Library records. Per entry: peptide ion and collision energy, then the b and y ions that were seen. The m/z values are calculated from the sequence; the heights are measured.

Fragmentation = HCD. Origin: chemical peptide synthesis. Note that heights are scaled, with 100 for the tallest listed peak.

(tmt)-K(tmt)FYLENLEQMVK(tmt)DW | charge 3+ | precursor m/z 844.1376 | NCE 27
570.347/25 "b5++"
627.368/25 "b6++"
677.382/25 "y3"
683.910/38 "b7++"
748.432/50 "b8++"
776.450/100 "y4"
812.461/38 "b9++"
877.981/12 "b10++"
907.491/12 "y5"
1035.549/12 "y6"

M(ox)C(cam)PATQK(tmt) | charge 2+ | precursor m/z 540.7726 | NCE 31
308.073/44 "b2"
376.276/18 "y1"
387.240/46 "y5++"
405.126/2 "b3"
467.255/5 "y6++"
476.163/4 "b4"
504.334/18 "y2"
605.382/25 "y3"
676.419/10 "y4"
773.472/100 "y5"

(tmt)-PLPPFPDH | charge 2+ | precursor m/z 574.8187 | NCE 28
156.077/75 "y1"
271.104/6 "y2"
368.156/61 "y3"
440.307/47 "b2"
515.225/2 "y4"
537.360/5 "b3"
612.278/3 "y5"
634.413/1 "b4"
709.330/18 "y6"
781.481/100 "b5"
993.561/52 "b7"

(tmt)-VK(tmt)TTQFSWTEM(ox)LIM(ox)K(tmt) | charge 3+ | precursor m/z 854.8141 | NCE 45
329.239/29 "b1"
343.752/12 "b2++"
376.276/70 "y1"
394.276/14 "b3++"
444.800/39 "b4++"
508.829/100 "b5++"
523.311/18 "y2"
582.363/55 "b6++"
625.879/65 "b7++"
636.395/6 "y3"
686.497/27 "b2"
718.919/11 "b8++"
749.479/5 "y4"
769.443/8 "b9++"
787.544/12 "b3"
833.964/8 "b10++"
888.592/11 "b4"
1016.650/24 "b5"
1163.719/10 "b6"
1250.751/10 "b7"
1436.830/1 "b8"

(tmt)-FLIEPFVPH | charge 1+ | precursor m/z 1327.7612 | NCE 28
253.130/5 "y2"
490.323/3 "b2"
596.319/7 "y5"
603.407/8 "b3"
725.362/2 "y6"
732.449/36 "b4"
829.502/1 "b5"
951.530/1 "y8"
976.570/22 "b6"
1075.639/100 "b7"
1172.692/2 "b8"

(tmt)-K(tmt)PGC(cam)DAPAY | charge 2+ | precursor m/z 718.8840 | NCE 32
182.081/1 "y1"
253.118/2 "y2"
350.171/15 "y3"
421.208/3 "y4"
451.270/2 "b4++"
508.784/100 "b5++"
544.302/40 "b6++"
587.428/26 "b1"
592.829/19 "b7++"
628.347/27 "b8++"
850.340/9 "y8"
1016.560/14 "b5"
1087.597/12 "b6"

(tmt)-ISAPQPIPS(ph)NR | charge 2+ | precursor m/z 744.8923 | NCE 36
175.119/40 "y1"
289.162/19 "y2"
343.254/70 "b1"
430.286/66 "b2"
501.323/100 "b3"
598.376/7 "b4"
726.435/91 "b5"
823.488/8 "b6"
936.572/56 "b7"

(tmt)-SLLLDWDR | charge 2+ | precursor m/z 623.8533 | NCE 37
175.119/96 "y1"
290.146/4 "y2"
317.202/23 "b1"
430.286/34 "b2"
476.225/100 "y3"
543.370/44 "b3"
591.252/6 "y4"
656.454/22 "b4"
704.336/7 "y5"
771.481/94 "b5"
817.420/7 "y6"
930.504/8 "y7"
957.561/3 "b6"
1072.588/20 "b7"

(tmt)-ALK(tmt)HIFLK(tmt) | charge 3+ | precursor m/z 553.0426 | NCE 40
301.207/25 "b1"
376.276/100 "y1"
386.278/22 "b3++"
414.291/14 "b2"
454.808/61 "b4++"
489.360/33 "y2"
511.350/29 "b5++"
584.884/24 "b6++"
622.418/8 "y6++"
636.428/63 "y3"
641.426/10 "b7++"
678.960/9 "y7++"
749.512/28 "y4"
771.549/8 "b3"
886.571/26 "y5"
908.608/7 "b4"

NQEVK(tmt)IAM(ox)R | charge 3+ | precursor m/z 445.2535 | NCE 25
175.119/7 "y1"
243.109/22 "b2"
253.641/1 "y4++"
322.154/4 "y2"
372.151/10 "b3"
393.191/22 "y3"
414.742/5 "b5++"
432.270/48 "y5++"
471.220/2 "b4"
481.805/60 "y6++"
506.276/19 "y4"
546.326/100 "y7++"
610.355/7 "y8++"

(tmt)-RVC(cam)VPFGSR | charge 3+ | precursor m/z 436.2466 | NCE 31
175.119/31 "y1"
193.639/9 "b1++"
243.174/3 "b2++"
262.151/2 "y2"
282.150/30 "y5++"
319.172/12 "y3"
323.189/21 "b3++"
372.723/19 "b4++"
386.271/1 "b1"
421.249/15 "b5++"
466.241/21 "y4"
485.340/11 "b2"
494.784/18 "b6++"
523.294/35 "b7++"
563.294/100 "y5"
566.810/23 "b8++"
645.370/4 "b3"
662.362/9 "y6"
744.439/7 "b4"
822.393/4 "y7"
921.461/4 "y8"

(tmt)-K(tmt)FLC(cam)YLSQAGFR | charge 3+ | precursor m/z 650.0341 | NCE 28
175.119/39 "y1"
294.218/20 "b1++"
367.752/33 "b2++"
379.209/10 "y3"
424.294/95 "b3++"
450.246/12 "y4"
504.309/76 "b4++"
578.305/11 "y5"
585.841/64 "b5++"
587.428/5 "b1"
642.383/100 "b6++"
665.337/53 "y6"
685.899/25 "b7++"
749.928/27 "b8++"
778.421/29 "y7"
785.447/21 "b9++"
813.958/33 "b10++"
887.492/14 "b11++"
941.484/15 "y8"
1101.515/25 "y9"
1214.599/6 "y10"